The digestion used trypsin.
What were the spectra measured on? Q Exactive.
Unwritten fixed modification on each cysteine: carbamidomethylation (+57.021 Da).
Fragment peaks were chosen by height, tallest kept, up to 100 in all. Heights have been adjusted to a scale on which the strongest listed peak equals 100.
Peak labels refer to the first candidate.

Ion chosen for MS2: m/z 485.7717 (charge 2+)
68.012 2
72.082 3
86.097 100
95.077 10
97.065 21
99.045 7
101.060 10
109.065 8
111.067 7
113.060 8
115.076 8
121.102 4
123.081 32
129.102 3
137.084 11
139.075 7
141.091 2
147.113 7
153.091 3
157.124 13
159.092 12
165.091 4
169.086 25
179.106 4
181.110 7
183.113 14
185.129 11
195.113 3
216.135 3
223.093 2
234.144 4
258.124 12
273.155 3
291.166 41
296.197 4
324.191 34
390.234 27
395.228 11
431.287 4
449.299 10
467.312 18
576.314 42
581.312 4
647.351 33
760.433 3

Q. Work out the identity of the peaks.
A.
y1 +K 147.113
y2 +S 234.144
y3 +G 291.166
y4 +V 390.234
y5 +W 576.314
y6 +A 647.351
y7 +L 760.433
b3 +(pyro)-QVL 324.191
b4 +A 395.228
b5 +W 581.312
y1-H2O 129.102
y2-H2O 216.135
y3-H2O 273.155
a2 183.113
a3 296.197
internal LA 185.129
internal AW 258.124
V immonium 72.082
L/I immonium 86.097
W immonium 159.092

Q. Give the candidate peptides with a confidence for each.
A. (pyro)-QVLAWVGSK 99%

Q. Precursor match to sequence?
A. Against the calculated m/z of 485.7715, the error is +0.5 ppm.